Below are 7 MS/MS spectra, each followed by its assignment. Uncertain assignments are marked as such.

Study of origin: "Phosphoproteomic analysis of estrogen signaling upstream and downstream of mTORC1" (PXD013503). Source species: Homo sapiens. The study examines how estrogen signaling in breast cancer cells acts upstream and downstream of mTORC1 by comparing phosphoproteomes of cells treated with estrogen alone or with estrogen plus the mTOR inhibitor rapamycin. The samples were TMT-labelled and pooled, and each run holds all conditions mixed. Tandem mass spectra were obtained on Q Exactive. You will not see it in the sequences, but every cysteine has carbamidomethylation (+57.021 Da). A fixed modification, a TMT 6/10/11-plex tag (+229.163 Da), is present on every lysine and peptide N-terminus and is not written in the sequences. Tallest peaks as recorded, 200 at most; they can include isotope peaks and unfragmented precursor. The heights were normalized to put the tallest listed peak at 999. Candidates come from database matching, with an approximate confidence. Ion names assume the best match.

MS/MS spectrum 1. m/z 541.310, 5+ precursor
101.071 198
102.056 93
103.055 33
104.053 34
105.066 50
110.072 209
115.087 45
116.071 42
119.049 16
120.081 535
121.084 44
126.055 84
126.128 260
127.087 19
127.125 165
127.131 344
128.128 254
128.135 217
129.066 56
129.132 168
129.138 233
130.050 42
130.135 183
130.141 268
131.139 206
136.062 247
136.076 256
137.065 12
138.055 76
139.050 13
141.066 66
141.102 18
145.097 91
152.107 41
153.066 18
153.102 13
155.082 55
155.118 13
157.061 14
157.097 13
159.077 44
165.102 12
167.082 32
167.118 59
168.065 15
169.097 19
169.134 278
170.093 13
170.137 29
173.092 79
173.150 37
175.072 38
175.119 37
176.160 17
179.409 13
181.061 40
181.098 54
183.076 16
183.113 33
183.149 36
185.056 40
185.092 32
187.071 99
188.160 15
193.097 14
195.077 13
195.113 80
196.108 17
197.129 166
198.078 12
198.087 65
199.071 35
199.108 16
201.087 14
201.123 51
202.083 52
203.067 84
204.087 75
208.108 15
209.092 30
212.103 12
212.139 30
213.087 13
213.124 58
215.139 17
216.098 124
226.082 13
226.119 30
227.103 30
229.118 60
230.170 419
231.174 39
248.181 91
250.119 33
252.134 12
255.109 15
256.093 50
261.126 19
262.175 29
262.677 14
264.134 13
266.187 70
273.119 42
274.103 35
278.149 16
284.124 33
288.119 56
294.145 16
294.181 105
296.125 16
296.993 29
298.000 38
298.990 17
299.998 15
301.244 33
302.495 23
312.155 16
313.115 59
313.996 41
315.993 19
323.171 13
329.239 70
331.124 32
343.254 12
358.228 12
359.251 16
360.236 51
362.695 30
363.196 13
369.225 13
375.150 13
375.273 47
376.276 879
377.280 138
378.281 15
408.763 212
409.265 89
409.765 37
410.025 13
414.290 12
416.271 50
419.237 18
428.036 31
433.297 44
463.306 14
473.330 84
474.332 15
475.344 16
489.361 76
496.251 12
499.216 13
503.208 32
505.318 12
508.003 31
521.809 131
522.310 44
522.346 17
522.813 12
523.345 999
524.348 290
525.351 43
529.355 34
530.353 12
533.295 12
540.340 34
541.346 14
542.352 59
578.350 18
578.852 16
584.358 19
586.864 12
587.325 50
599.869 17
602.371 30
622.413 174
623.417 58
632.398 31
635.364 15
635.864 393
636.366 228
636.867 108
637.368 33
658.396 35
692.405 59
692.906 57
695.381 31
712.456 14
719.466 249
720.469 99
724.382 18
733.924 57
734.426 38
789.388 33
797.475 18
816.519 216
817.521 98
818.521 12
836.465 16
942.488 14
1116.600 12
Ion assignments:
- y2, 523.345
- y1, 376.276
- imm F, 120.081
- cleaved tag, 230.170
- b9++, 635.864
- tag reporter, 127.131
- y2 M+1, 524.348
- internal-PV-CO, 169.134
- tag reporter, 130.141
- tag reporter, 126.128
- tag reporter, 128.128
- y4, 719.466
- tag reporter, 129.138
- b9++ M+1, 636.366
- tag reporter, 128.135
- y5, 816.519
- y5++, 408.763
- tag reporter, 131.139
- imm Q, 101.071
- tag reporter, 130.135
- y3, 622.413
- tag reporter, 129.132
- internal-PV, 197.129
- tag reporter, 127.125
- y1 M+1, 377.280
- b7++, 521.809
- internal-SQ, 216.098
- b9++ M+2, 636.867
- internal-PPV, 294.181
- internal-AD, 187.071
- y4 M+1, 720.469
- y5 M+1, 817.521
- imm E, 102.056
- internal-TA-CO, 145.097
- y5++ M+1, 409.265
- internal-DS, 203.067
- internal-PP, 195.113
- internal-TA, 173.092
- b1, 329.239
- internal-SQ-H2O, 198.087
- internal-LD, 229.118
- internal-DSQ-H2O, 313.115
- b10++, 692.405
- internal-PP-CO, 167.118
- y3 M+1, 623.417
- b11-H2O++, 733.924
- b10++ M+1, 692.906
- internal-TAD, 288.119
- internal-TA-H2O, 155.082
- y4++, 360.236
- internal-SL, 201.123
- internal-ADS-H2O, 256.093
- b2, 416.271
- internal-AD-CO, 159.077
- b7++ M+1, 522.310
- imm F M+1, 121.084
- y2 M+2, 525.351
- internal-DS-H2O, 185.056
- cleaved tag M+1, 231.174
- b11-H2O++ M+1, 734.426
- internal-DS-CO, 175.072
- y5++ M+2, 409.765
- internal-ADS, 274.103
- b4, 658.396
- b3, 529.355
- internal-SL-H2O, 183.113
- b9++ M+3, 637.368
- a1, 301.244
- internal-DSQ, 331.124
- internal-QP, 226.119
- internal-PV-CO M+1, 170.137
- y2++, 262.175
- b8++, 578.350
- b5-NH3, 797.475
- internal-LT, 215.139
- y1-NH3, 359.251
- b8++ M+1, 578.852
- y1 M+2, 378.281
- y2++ M+1, 262.677
- internal-QPP, 323.171
- internal-TADS, 375.150
- y5 M+2, 818.521
- b7++ M+2, 522.813
- b3 M+1, 530.353
Leading candidate: VSLERLDLDLTADSQPPVFK as its M+1 isotope [confident, 99%]

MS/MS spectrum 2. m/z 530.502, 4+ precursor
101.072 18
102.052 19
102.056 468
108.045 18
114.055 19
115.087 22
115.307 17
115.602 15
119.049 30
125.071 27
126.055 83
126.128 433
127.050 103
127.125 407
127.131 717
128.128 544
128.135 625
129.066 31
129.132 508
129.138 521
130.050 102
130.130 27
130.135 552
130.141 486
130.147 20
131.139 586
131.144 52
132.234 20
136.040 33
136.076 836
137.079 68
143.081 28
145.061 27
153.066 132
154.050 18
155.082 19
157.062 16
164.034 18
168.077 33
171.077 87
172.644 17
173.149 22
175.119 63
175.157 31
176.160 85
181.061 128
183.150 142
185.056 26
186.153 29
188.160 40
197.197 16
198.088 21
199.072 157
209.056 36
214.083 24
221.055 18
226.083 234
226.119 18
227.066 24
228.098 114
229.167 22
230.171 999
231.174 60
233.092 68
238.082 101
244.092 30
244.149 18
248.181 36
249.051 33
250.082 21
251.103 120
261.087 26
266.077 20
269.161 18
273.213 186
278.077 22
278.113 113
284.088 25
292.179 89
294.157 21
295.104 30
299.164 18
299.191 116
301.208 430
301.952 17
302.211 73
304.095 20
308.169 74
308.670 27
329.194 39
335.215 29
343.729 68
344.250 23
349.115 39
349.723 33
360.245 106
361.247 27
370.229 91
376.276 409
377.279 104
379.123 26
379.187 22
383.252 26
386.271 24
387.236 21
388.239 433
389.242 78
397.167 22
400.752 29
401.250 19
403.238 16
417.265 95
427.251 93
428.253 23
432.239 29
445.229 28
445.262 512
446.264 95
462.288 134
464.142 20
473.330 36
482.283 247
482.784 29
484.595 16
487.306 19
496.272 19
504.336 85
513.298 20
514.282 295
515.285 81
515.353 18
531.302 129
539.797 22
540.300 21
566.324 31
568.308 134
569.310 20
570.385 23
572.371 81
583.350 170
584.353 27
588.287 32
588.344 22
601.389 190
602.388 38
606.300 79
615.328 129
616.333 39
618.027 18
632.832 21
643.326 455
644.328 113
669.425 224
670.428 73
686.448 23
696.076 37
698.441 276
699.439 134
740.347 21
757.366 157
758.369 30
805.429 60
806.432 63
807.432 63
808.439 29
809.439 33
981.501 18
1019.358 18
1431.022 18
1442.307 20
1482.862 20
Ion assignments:
- cleaved tag, 230.171
- imm Y, 136.076
- tag reporter, 127.131
- tag reporter, 128.135
- tag reporter, 131.139
- tag reporter, 130.135
- tag reporter, 128.128
- tag reporter, 129.138
- b3, 445.262
- tag reporter, 129.132
- tag reporter, 130.141
- imm E, 102.056
- b5-H3PO4, 643.326
- tag reporter, 126.128
- b2, 388.239
- b1, 301.208
- y1, 376.276
- tag reporter, 127.125
- b4-H3PO4, 514.282
- y6++, 482.283
- internal-EN-H2O, 226.083
- y4-NH3, 669.425
- a1, 273.213
- b6-H3PO4, 757.366
- y8++, 568.308
- b5-H3PO4 M+1, 644.328
- internal-YN, 278.113
- a2, 360.245
- y1 M+1, 377.279
- internal-SG-H2O, 127.050
- b3 M+1, 446.264
- a3, 417.265
- b3-H2O, 427.251
- b2-H2O, 370.229
- y3-NH3, 572.371
- b4-H3PO4 M+1, 515.285
- b2 M+1, 389.242
- b1 M+1, 302.211
- y4-NH3 M+1, 670.428
- imm Y M+1, 137.079
- y4++, 343.729
- cleaved tag M+1, 231.174
- tag reporter, 131.144
- internal-EN, 244.092
- b6-H3PO4 M+1, 758.369
- y6++ M+1, 482.784
- y4-NH3++, 335.215
- y5++, 400.752
- a2 M+1, 361.247
- internal-SG, 145.061
- tag reporter, 130.130
- b3-H2O M+1, 428.253
- y4, 686.448
- y7++, 539.797
- y9++, 632.832
- y7++ M+1, 540.300
- tag reporter, 130.147
- y5++ M+1, 401.250
- internal-PG, 155.082
- y2-NH3, 515.353
Leading candidate: ASGS(+79.97)ENEGDYNPGRK [confident, 98%]

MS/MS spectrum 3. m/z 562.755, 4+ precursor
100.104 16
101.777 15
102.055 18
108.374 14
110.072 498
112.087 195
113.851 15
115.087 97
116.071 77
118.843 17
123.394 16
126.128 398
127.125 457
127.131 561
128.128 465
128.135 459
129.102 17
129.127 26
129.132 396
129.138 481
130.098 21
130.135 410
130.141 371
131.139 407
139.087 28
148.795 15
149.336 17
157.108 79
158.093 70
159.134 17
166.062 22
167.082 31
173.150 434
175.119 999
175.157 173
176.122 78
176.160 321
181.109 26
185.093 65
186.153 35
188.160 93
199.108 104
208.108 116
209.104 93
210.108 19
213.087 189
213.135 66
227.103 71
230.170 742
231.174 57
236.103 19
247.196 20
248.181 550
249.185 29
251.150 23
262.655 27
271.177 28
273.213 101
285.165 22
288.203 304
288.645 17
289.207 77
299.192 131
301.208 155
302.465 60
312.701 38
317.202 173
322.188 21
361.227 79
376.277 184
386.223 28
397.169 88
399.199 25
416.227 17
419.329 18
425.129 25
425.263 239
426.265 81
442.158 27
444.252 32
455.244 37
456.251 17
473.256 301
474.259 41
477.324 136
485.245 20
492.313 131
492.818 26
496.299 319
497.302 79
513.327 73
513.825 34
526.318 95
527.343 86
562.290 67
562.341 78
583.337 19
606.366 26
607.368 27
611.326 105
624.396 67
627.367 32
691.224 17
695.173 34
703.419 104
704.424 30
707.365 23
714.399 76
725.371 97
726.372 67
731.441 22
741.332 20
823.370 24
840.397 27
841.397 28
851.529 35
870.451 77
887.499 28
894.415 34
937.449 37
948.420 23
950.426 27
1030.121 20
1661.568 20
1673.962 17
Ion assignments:
- y1, 175.119
- cleaved tag, 230.170
- tag reporter, 127.131
- imm H, 110.072
- tag reporter, 129.138
- tag reporter, 128.128
- tag reporter, 128.135
- tag reporter, 127.125
- tag reporter, 130.135
- tag reporter, 131.139
- tag reporter, 126.128
- tag reporter, 129.132
- tag reporter, 130.141
- y4, 496.299
- y2, 288.203
- b3-H3PO4, 473.256
- y3, 425.263
- imm R-NH3, 112.087
- b1, 317.202
- y5, 611.326
- y6, 725.371
- y3 M+1, 426.265
- y4 M+1, 497.302
- y1-H2O, 157.108
- y1 M+1, 176.122
- y2 M+1, 289.207
- y1-NH3, 158.093
- y6 M+1, 726.372
- y3++, 213.135
- cleaved tag M+1, 231.174
- b3-H3PO4 M+1, 474.259
- y8, 937.449
- y7 M+1, 841.397
- b2-H2O, 386.223
- y2-NH3, 271.177
- y7, 840.397
- internal-PDND, 442.158
- tag reporter, 129.127
- y7-NH3, 823.370
- y6-H2O, 707.365
- internal-AHL, 322.188
- internal-PCRTPE, 741.332
- imm E, 102.055
Leading candidate: SSS(+79.97)PCRTPEPDNDAHLR [leaning, 65%]; SS(+79.97)SPCRTPEPDNDAHLR [doubtful, 15%]; SSSPCRT(+79.97)PEPDNDAHLR [doubtful, 10%]; S(+79.97)SSPCRTPEPDNDAHLR [doubtful, 5%]
Localization is not certain.

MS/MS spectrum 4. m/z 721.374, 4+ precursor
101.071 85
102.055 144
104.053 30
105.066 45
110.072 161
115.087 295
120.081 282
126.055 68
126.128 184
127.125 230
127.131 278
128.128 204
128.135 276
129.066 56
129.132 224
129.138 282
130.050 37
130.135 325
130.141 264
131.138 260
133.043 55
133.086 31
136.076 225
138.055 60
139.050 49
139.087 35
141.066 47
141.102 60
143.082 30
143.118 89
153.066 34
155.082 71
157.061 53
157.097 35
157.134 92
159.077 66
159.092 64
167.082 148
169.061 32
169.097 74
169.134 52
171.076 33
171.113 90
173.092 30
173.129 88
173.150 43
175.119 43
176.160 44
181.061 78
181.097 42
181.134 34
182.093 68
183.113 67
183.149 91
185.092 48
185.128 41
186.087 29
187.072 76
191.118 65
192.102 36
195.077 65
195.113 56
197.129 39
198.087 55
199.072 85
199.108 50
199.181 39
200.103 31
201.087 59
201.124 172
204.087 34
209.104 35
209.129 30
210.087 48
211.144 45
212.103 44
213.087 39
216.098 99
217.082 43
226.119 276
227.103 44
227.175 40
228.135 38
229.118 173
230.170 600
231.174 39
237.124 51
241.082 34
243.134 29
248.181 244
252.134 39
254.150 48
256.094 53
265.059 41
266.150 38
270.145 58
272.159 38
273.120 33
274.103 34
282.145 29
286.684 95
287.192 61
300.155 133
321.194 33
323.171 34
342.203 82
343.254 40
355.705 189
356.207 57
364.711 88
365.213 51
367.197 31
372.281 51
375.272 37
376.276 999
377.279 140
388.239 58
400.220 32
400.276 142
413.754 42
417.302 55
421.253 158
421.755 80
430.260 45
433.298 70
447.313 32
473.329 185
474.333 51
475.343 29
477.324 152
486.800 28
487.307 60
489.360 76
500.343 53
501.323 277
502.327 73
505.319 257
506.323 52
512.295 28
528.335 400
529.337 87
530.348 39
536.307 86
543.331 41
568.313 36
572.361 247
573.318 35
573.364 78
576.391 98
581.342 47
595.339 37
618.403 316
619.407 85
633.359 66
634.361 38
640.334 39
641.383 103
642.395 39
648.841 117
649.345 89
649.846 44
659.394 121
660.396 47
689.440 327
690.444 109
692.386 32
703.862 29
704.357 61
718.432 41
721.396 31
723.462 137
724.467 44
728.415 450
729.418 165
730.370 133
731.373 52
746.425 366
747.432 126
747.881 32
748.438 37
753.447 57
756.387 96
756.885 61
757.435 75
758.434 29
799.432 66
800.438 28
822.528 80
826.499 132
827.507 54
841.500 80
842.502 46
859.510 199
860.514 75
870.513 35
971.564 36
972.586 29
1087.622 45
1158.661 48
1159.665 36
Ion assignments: nothing assigned
Leading candidate: no confident match

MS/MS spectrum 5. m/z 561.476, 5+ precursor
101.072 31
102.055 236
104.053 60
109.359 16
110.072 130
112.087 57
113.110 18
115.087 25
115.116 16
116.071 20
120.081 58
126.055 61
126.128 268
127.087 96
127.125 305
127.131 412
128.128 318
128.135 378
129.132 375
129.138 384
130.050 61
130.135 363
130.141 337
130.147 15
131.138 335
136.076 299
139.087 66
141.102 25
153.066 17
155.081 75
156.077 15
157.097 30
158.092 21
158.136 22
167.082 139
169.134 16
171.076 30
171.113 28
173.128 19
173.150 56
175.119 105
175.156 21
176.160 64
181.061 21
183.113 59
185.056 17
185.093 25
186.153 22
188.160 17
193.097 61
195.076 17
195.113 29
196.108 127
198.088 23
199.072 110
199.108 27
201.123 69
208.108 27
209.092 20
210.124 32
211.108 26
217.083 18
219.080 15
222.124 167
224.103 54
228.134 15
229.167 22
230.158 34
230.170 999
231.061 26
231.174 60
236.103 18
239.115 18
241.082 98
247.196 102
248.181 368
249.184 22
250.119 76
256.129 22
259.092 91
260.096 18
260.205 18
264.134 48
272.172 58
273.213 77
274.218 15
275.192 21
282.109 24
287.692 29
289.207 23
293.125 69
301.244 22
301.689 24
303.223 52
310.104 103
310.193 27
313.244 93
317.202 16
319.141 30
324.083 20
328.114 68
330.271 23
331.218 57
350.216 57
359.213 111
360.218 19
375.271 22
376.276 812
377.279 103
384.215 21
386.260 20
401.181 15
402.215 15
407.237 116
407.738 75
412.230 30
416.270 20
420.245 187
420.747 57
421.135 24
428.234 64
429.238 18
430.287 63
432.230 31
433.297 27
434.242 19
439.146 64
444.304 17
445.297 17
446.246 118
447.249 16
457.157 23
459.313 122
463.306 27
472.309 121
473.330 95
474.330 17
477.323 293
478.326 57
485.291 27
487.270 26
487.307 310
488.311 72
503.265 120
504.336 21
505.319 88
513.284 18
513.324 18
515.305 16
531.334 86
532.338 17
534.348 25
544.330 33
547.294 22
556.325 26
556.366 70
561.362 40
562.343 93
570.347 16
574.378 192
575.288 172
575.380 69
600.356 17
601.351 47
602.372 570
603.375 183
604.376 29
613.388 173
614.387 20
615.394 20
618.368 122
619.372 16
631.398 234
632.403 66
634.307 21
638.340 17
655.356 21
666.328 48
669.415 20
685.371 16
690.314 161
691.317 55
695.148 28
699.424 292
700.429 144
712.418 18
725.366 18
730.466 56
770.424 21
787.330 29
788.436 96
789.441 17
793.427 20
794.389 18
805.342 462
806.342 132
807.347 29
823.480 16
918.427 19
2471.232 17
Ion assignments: nothing assigned
Leading candidate: none found

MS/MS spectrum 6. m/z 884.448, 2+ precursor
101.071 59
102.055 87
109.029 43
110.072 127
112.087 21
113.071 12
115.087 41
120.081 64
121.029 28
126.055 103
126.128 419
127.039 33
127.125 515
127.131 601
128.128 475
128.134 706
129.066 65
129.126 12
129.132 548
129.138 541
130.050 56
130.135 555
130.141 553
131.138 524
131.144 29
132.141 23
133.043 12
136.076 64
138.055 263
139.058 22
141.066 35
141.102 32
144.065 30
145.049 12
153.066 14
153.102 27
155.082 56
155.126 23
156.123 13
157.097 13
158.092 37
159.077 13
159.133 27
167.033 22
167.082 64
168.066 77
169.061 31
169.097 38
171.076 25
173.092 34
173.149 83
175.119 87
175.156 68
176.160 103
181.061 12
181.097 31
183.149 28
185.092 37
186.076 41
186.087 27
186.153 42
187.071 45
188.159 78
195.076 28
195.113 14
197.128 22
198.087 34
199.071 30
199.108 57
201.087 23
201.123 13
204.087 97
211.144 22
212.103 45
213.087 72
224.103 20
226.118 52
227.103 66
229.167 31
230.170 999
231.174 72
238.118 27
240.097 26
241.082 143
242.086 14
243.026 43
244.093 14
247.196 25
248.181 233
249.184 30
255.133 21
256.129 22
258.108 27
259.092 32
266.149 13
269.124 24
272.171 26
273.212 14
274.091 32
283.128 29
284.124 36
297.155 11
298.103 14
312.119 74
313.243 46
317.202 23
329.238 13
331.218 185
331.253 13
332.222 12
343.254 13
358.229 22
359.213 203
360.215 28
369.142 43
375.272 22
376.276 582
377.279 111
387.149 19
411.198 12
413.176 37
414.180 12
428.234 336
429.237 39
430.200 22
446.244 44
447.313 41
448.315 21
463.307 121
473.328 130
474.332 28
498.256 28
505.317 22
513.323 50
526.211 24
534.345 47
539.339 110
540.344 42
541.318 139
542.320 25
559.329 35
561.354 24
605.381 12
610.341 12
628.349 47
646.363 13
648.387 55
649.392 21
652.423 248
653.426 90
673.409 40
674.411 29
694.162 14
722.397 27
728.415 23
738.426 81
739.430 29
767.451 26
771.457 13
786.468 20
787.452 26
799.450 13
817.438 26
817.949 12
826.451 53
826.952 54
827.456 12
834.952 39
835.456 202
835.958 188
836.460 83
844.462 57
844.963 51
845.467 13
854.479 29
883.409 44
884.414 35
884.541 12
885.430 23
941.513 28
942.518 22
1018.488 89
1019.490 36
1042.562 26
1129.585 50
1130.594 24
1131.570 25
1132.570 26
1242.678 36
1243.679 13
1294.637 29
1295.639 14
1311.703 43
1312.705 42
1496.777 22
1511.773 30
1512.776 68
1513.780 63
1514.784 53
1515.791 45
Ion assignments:
- cleaved tag, 230.170
- tag reporter, 128.134
- tag reporter, 127.131
- y1, 376.276
- tag reporter, 130.135
- tag reporter, 130.141
- tag reporter, 129.132
- tag reporter, 129.138
- tag reporter, 131.138
- tag reporter, 127.125
- tag reporter, 128.128
- tag reporter, 126.128
- b2-H2O, 428.234
- y3, 652.423
- b1, 359.213
- prec-H3PO4++, 835.456
- prec-H3PO4++ M+1, 835.958
- a1, 331.218
- b3-H2O, 541.318
- y1 M+1, 377.279
- y2, 539.339
- y3 M+1, 653.426
- b8-H3PO4, 1018.488
- imm E, 102.055
- prec-H3PO4++ M+2, 836.460
- cleaved tag M+1, 231.174
- imm Y, 136.076
- b4-H3PO4, 628.349
- b2, 446.244
- y10-H3PO4, 1311.703
- y10-H3PO4 M+1, 1312.705
- y2 M+1, 540.344
- b2-H2O M+1, 429.237
- b8-H3PO4 M+1, 1019.490
- b3, 559.329
- b10-H3PO4, 1294.637
- tag reporter, 131.144
- y5, 854.479
- b1 M+1, 360.215
- y6, 941.513
- b9-H3PO4 M+1, 1132.570
- y7, 1042.562
- y4, 767.451
- b9-H3PO4, 1131.570
- b3-H2O M+1, 542.320
- tag reporter M+1, 132.141
- y6 M+1, 942.518
- b10-H3PO4 M+1, 1295.639
- a1 M+1, 332.222
- tag reporter, 129.126
Leading candidate: ESLS(+79.97)TSSDLYK [tentative, 60%]; ES(+79.97)LSTSSDLYK [doubtful, 35%]
Localization is not certain.

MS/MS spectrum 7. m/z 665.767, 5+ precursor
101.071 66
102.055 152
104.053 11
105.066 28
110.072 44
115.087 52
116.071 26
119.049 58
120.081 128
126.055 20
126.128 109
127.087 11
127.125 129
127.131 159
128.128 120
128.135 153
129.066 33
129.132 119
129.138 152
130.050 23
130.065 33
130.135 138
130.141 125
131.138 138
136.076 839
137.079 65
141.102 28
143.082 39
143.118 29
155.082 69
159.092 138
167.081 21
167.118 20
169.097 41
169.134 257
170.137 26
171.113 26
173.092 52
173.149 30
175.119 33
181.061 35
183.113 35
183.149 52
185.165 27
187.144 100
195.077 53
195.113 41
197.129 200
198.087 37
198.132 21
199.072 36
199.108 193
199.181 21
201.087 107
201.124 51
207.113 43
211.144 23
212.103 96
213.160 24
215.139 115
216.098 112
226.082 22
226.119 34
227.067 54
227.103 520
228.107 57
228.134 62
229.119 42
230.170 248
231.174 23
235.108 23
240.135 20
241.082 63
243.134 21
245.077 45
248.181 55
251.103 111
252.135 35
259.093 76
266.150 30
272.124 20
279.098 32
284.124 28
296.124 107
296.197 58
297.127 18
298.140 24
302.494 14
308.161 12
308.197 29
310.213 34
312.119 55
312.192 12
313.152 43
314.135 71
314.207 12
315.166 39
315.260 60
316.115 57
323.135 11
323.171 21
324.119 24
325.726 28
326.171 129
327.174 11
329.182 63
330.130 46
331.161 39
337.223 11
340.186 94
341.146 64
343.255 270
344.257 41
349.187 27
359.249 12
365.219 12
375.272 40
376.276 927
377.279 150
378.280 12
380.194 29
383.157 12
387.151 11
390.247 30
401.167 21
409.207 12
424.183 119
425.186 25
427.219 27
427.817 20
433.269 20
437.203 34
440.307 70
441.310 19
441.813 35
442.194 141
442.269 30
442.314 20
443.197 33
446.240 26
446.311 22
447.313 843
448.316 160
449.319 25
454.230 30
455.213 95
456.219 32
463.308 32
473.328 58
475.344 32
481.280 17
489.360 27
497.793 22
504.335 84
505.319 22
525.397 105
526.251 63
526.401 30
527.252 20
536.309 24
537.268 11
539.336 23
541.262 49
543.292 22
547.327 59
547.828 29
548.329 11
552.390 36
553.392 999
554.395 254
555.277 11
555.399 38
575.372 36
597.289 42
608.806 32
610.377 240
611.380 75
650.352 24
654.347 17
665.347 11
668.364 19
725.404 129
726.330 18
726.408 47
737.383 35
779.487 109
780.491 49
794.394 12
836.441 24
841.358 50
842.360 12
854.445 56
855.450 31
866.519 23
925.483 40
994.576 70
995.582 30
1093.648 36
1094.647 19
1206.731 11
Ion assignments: nothing assigned
Leading candidate: unidentified